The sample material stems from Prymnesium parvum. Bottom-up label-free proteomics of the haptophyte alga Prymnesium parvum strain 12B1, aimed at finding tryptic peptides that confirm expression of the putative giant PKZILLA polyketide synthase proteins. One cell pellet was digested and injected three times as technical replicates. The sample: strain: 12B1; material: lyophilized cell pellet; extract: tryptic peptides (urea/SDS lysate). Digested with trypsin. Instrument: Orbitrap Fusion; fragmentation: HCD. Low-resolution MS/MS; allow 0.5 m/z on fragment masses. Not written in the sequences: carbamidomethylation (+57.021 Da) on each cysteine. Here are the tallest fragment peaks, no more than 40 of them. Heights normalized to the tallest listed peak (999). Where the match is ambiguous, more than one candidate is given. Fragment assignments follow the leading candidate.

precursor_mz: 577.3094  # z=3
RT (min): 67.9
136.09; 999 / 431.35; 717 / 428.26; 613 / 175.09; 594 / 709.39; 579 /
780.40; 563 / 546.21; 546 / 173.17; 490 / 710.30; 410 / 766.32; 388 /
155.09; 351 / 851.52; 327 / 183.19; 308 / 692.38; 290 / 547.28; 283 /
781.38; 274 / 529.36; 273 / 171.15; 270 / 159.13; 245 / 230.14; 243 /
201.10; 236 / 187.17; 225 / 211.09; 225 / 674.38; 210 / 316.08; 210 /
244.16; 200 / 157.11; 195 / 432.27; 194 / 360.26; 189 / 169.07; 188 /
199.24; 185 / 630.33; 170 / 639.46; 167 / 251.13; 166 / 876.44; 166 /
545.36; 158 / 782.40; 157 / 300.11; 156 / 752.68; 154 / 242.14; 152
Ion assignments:
| m/z | ion |
|---|---|
| 136.09 | Y immonium |
| 157.11 | y1-H2O+ |
| 175.09 | y1+ |
| 230.14 | b2+ |
| 360.26 | y3+ |
| 428.26 | b4+ |
| 431.35 | y4+ |
| 432.27 | y4+ isotope |
| 546.21 | y5+ |
| 692.38 | y6-NH3+ |
| 709.39 | y6+ |
| 780.40 | y7+ |
| 781.38 | y7+ isotope |
| 851.52 | y8+ |
Peptide: TKPTPLLQAAYDAGQR, very high, 99%
Modified residues: none
Elemental formula: C76H124N22O24
Matched intensity: 51%
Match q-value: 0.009
Residues the ladder does not order: T1-K2, P3-T4, P5-Q8, G14-Q15